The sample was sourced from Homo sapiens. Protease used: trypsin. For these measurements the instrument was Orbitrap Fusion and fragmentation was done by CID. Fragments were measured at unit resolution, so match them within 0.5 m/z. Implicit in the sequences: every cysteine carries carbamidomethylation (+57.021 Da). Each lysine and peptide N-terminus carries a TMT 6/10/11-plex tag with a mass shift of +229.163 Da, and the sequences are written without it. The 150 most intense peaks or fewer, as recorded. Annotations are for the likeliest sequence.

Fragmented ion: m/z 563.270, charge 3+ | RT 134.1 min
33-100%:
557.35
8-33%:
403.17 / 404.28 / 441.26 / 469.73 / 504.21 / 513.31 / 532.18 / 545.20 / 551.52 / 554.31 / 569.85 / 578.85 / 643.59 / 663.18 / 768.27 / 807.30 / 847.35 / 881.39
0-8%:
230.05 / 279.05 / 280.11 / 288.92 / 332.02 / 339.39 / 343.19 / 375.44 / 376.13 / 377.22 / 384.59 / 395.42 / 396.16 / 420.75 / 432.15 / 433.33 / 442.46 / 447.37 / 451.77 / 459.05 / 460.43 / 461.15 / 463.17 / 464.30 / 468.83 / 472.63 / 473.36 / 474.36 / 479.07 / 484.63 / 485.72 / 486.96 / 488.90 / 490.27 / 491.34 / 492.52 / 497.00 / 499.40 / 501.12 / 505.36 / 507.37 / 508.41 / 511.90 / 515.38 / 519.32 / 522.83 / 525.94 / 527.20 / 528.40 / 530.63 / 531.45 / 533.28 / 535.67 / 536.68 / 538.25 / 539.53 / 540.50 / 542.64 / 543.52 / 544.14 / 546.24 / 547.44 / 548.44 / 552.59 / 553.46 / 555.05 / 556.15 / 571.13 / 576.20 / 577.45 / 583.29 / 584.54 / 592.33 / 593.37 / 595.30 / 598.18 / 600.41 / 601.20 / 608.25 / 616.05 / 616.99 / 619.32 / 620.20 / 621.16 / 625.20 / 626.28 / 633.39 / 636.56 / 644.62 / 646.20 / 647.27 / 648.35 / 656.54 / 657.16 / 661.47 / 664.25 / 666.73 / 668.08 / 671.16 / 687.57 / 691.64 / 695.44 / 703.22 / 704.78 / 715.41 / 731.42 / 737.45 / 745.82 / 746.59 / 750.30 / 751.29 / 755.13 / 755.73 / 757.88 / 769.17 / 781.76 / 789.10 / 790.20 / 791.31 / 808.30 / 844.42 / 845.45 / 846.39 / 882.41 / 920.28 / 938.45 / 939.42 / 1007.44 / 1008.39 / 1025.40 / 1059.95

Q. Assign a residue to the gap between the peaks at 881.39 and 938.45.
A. Gap 57.06: glycine (G), residue mass 57.02.

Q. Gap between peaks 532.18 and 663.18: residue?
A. The separation is 131.00, consistent with methionine (M) at residue mass 131.04.

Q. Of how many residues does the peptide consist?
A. The peptide has 12 residues.

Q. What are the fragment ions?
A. [(557.35, "prec-H2O(3+)"), (532.18, "y4"), (513.31, "b7(2+)"), (768.27, "b4"), (569.85, "b8-H2O(2+)"), (807.30, "y7"), (404.28, "y7(2+)"), (881.39, "b5"), (441.26, "b5(2+)"), (469.73, "b6(2+)"), (403.17, "y3"), (504.21, "b7-H2O(2+)"), (663.18, "y5"), (578.85, "b8(2+)"), (643.59, "b9(2+)"), (621.16, "b3"), (769.17, "b4 M+1"), (808.30, "y7 M+1"), (533.28, "y4 M+1"), (938.45, "b6"), (1025.40, "b7"), (882.41, "b5 M+1"), (939.42, "b6 M+1"), (664.25, "y5 M+1")]

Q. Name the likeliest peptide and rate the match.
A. FEDFLGSMENNR, 0.99

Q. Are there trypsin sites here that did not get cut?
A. It has none.

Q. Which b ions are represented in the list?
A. b3, b4, b5, b6, b7, b8 and b9.

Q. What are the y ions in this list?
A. y3, y4, y5 and y7.

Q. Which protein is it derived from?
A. Spectrin beta chain, erythrocytic (SPTB, P11277), residues 1210 to 1221.